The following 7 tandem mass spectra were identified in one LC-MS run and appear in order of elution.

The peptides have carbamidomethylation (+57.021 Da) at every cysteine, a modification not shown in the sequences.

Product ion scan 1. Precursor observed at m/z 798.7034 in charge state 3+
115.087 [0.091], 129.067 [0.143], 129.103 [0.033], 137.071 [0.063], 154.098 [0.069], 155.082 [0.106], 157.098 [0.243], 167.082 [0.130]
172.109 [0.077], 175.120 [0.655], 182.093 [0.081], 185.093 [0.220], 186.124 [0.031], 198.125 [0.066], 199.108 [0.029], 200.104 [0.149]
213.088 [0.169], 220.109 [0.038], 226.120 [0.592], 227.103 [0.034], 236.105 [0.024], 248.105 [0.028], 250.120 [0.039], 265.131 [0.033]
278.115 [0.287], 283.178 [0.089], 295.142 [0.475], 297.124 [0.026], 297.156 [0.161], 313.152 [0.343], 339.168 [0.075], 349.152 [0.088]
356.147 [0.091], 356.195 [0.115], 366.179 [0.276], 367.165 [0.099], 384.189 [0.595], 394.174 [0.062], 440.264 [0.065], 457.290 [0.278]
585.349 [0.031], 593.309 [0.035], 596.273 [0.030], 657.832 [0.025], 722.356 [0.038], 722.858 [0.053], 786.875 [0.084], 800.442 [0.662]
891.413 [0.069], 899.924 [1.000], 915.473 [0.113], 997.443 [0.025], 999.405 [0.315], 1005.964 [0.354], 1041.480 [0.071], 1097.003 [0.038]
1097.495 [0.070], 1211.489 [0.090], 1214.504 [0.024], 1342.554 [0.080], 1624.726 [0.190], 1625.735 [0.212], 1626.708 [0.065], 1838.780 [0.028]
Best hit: SPQAPDPEEEENRDSQQPGKR
Confidence: confident
Modifications: none | Molecular formula: C96H152N32O40 | Precursor error: +1.7 ppm | Share of listed intensity explained: 78%
Peaks accounted for: internal PG at 155.082, a2+ at 157.098, b2-H2O+ at 167.082, y3-NH3++ at 172.109, y1+ at 175.120, b2+ at 185.093, internal GK at 186.124, internal PQ-CO at 198.125, internal PE-CO at 199.108, internal QA at 200.104, internal PD at 213.088, internal PQ at 226.120, internal PE at 227.103, internal PGK at 283.178, b3-H2O+ at 295.142, internal PQA at 297.156, b3+ at 313.152, internal PEE at 356.147, a4+ at 356.195, b4-H2O+ at 366.179, b4-NH3+ at 367.165, b4+ at 384.189, y4-NH3+ at 440.264, y4+ at 457.290, y5+ at 585.349, y10++ at 593.309, b6+ at 596.273, y11++ at 657.832, y12++ at 722.356, y12++ M+1 at 722.858, y13++ at 786.875, y7+ at 800.442, y15-NH3++ at 891.413, y15++ at 899.924, y8+ at 915.473, y17-NH3++ at 997.443, y17++ at 1005.964, y18++ at 1041.480, y19-NH3++ at 1097.003, y19-NH3++ M+1 at 1097.495

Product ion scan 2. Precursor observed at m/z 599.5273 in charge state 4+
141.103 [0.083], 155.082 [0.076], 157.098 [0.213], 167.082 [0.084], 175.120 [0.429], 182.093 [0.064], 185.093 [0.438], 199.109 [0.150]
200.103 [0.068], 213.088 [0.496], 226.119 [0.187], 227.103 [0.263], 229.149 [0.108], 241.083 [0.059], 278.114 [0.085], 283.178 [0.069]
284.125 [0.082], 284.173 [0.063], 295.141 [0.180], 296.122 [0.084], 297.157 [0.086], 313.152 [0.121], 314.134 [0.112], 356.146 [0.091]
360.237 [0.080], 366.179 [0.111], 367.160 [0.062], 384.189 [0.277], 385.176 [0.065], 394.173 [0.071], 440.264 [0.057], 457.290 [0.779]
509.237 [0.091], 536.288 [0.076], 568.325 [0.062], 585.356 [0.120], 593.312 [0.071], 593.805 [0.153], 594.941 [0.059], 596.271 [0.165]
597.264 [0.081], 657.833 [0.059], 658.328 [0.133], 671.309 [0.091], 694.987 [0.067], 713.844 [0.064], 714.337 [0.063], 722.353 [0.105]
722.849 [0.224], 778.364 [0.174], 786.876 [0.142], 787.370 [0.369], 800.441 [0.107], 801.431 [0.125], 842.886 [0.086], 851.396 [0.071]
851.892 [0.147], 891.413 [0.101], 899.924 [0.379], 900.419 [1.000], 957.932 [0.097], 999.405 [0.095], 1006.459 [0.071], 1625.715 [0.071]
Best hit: SPQAPDPEEEEN[+0.9840]RDSQQPGKR
Confidence: probable
Runners-up: SPQAPDPEEEENRDSQ[+0.9840]QPGKR (unlikely)
Same sequence; the site is what is uncertain.
Modifications: deamidation on N12 | Molecular formula: C96H151N31O41 | Precursor error: +4.9 ppm | Share of listed intensity explained: 81%
Peaks accounted for (top candidate): internal PG at 155.082, a2+ at 157.098, b2-H2O+ at 167.082, y1+ at 175.120, b2+ at 185.093, internal PE-CO at 199.109, internal QA at 200.103, internal PD at 213.088, internal PQ at 226.119, internal PE at 227.103, y4++ at 229.149, internal PGK at 283.178, internal APD at 284.125, b3-H2O+ at 295.141, b3-NH3+ at 296.122, internal PQA at 297.157, b3+ at 313.152, internal PEE at 356.146, y3+ at 360.237, b4-H2O+ at 366.179, b4-NH3+ at 367.160, b4+ at 384.189, y4-NH3+ at 440.264, y4+ at 457.290, internal PQAPD at 509.237, y9++ at 536.288, y5-NH3+ at 568.325, y5+ at 585.356, y10++ at 593.805, b6+ at 596.271, y11++ at 658.328, y17+++ at 671.309, y18+++ at 694.987, y12-H2O++ at 713.844, y12-NH3++ at 714.337, y12++ at 722.849, y13-H2O++ at 778.364, y13++ at 787.370, y7+ at 800.441, y14-H2O++ at 842.886, y14++ at 851.892, y15-H2O++ at 891.413, y15++ at 900.419, y16++ at 957.932, y17++ at 1006.459

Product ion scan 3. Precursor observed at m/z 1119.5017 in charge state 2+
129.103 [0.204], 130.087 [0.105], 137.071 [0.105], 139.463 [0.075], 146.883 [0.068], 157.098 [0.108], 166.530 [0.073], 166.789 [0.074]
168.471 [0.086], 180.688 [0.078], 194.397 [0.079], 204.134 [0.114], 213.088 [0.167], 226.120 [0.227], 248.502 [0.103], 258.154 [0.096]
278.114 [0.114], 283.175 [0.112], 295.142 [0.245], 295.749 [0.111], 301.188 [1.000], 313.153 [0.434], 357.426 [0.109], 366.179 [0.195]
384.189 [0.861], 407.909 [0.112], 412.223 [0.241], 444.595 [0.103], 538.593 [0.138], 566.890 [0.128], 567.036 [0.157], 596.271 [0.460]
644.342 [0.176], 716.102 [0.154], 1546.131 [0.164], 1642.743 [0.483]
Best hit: SPQAPDPEEEENRDSQQPGK
Confidence: probable
Modifications: none | Molecular formula: C90H140N28O39 | Precursor error: +2.5 ppm | Share of listed intensity explained: 69%
Peaks accounted for: y1-H2O+ at 129.103, y1-NH3+ at 130.087, a2+ at 157.098, y2+ at 204.134, internal PD at 213.088, internal PQ at 226.120, b3-H2O+ at 295.142, y3+ at 301.188, b3+ at 313.153, b4-H2O+ at 366.179, b4+ at 384.189, y4-NH3+ at 412.223, b6+ at 596.271, y6+ at 644.342, y14+ at 1642.743

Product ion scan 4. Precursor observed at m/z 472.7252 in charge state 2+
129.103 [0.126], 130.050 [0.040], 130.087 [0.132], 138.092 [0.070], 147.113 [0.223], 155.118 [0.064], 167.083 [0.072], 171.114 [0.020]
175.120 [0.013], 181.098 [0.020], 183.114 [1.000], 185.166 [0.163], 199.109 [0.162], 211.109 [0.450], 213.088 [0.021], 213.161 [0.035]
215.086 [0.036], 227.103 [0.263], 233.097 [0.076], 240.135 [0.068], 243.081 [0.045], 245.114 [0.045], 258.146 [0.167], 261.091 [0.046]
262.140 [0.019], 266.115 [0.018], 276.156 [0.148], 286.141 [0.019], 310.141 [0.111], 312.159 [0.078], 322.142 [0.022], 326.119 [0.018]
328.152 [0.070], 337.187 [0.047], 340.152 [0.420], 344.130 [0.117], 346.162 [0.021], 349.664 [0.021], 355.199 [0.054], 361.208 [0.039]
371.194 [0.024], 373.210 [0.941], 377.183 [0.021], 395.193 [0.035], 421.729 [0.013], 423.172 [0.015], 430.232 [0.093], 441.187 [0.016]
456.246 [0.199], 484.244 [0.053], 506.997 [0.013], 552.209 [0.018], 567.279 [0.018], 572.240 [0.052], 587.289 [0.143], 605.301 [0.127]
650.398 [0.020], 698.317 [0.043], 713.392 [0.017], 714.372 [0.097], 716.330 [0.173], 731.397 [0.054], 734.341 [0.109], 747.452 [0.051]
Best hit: [-17.0265]-QVEMTPEK
Confidence: confident
Modifications: cyclisation to pyroglutamate on the N-terminus | Molecular formula: C40H65N9O15S | Precursor error: +4.0 ppm | Share of listed intensity explained: 78%
Peaks accounted for: y1-H2O+ at 129.103, y1-NH3+ at 130.087, y1+ at 147.113, internal TP-CO at 171.114, internal TP-H2O at 181.098, a2+ at 183.114, internal TP at 199.109, b2+ at 211.109, internal MT-H2O at 215.086, internal PE at 227.103, internal MT at 233.097, internal EM-H2O at 243.081, y2-H2O+ at 258.146, internal EM at 261.091, y2+ at 276.156, internal TPE-H2O at 310.141, a3+ at 312.159, b3-H2O+ at 322.142, internal TPE at 328.152, b3+ at 340.152, y3-H2O+ at 355.199, y3+ at 373.210, y4-H2O+ at 456.246, b5+ at 572.240, y5-H2O+ at 587.289, y5+ at 605.301, y6-H2O+ at 716.330, y6+ at 734.341

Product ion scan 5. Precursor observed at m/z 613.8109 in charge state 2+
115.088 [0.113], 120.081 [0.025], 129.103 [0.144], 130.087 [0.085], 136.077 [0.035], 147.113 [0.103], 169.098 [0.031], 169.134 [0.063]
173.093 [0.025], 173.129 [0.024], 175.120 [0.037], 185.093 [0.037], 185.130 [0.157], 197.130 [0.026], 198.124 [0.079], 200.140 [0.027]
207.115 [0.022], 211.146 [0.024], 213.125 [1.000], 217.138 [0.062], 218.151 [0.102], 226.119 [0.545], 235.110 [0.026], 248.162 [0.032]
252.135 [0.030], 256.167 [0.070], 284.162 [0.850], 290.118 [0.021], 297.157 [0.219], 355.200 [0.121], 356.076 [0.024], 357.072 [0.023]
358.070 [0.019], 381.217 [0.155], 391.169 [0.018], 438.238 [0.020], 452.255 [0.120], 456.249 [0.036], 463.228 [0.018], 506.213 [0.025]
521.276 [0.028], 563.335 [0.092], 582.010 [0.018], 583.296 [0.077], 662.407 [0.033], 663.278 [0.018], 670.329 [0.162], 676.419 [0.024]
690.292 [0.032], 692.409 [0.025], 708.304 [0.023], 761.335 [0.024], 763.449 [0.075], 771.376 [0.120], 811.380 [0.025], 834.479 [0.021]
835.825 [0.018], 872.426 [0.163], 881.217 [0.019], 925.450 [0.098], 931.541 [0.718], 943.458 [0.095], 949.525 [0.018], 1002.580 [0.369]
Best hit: [+42.0106]-GLAATTSMAYAK
Confidence: confident
Modifications: acetylation on the N-terminus | Molecular formula: C53H87N13O18S | Precursor error: +4.9 ppm | Share of listed intensity explained: 56%
Peaks accounted for: y1-H2O+ at 129.103, y1-NH3+ at 130.087, imm. Y at 136.077, y1+ at 147.113, internal AT at 173.093, a2+ at 185.130, y2-H2O+ at 200.140, internal AY-CO at 207.115, b2+ at 213.125, y2+ at 218.151, internal AY at 235.110, a3+ at 256.167, b3+ at 284.162, internal SMA at 290.118, b4+ at 355.200, y3+ at 381.217, internal TSMA at 391.169, b5-H2O+ at 438.238, y4+ at 452.255, b5+ at 456.249, y9-H2O++ at 463.228, y5+ at 583.296, y6+ at 670.329, y7+ at 771.376, y8+ at 872.426, y9-H2O+ at 925.450, y9+ at 943.458

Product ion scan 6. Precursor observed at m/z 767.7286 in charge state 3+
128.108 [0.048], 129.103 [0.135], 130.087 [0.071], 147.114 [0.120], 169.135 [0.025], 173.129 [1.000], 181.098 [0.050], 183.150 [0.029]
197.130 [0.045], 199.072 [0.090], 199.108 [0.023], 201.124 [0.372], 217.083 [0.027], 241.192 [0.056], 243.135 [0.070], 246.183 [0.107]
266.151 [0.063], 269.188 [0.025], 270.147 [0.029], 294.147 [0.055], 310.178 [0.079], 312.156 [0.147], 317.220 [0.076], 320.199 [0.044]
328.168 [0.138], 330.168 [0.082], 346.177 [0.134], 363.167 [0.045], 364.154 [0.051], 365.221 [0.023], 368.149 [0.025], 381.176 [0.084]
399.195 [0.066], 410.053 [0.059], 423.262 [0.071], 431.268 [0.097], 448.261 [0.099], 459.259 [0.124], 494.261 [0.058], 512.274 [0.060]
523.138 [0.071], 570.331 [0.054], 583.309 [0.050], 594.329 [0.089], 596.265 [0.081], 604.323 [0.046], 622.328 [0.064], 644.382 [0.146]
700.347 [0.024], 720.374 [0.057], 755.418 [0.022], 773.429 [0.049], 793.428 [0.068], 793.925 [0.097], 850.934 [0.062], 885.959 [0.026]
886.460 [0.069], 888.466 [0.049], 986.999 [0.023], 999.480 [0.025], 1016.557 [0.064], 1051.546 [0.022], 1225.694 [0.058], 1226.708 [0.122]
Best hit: SLESLADGGSASPIKDQ[+0.9840]PVMAVK
Confidence: confident
Modifications: deamidation on Q17 | Molecular formula: C98H165N25O36S | Precursor error: +3.0 ppm | Share of listed intensity explained: 58%
Peaks accounted for: y1-H2O+ at 129.103, y1-NH3+ at 130.087, y1+ at 147.114, internal PV-CO at 169.135, a2+ at 173.129, internal PV at 197.130, internal ES-H2O at 199.072, b2+ at 201.124, internal ES at 217.083, internal LE at 243.135, y2+ at 246.183, b3-H2O+ at 312.156, y3+ at 317.220, b3+ at 330.168, y4+ at 448.261, b5-H2O+ at 512.274, b6-H2O+ at 583.309, y6+ at 644.382, y7+ at 773.429, y16++ at 793.428, y16++ M+1 at 793.925, y17++ at 850.934, y18++ at 886.460, y9+ at 1016.557

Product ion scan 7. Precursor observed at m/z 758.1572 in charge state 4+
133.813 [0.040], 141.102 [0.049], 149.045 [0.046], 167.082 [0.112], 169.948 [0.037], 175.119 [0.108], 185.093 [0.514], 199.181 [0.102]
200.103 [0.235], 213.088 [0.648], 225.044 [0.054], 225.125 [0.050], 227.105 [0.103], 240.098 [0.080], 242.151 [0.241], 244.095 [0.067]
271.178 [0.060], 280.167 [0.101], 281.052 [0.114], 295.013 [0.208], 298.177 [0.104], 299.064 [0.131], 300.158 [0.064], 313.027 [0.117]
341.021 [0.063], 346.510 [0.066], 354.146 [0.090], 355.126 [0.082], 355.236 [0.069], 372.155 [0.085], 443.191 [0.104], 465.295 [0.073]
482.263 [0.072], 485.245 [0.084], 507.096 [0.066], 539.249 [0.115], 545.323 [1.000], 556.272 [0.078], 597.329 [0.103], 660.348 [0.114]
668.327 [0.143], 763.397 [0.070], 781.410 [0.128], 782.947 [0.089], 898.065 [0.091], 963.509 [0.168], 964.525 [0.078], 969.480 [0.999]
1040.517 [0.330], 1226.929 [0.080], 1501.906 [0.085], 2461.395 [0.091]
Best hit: PSLPESGLLSVLQIAQQDLAPDPDAWLR
Confidence: probable
Modifications: none | Molecular formula: C136H217N35O43 | Precursor error: +4.2 ppm | Share of listed intensity explained: 72%
Peaks accounted for: b2-H2O+ at 167.082, y1+ at 175.119, b2+ at 185.093, internal AQ at 200.103, internal PD at 213.088, internal PE at 227.105, internal LQ at 242.151, internal QD at 244.095, y2-NH3+ at 271.178, b3-H2O+ at 280.167, b3+ at 298.177, internal DLA at 300.158, internal LQI at 355.236, internal QQD at 372.155, internal AQQD at 443.191, y8++ at 485.245, y4+ at 545.323, internal PESGLL at 597.329, y5+ at 660.348, b7+ at 668.327, b8-H2O+ at 763.397, b8+ at 781.410, b10-H2O+ at 963.509, y8+ at 969.480, y9+ at 1040.517

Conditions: The specimen is from Homo sapiens. Peptides were generated by digestion with trypsin. The method of fragmentation was HCD.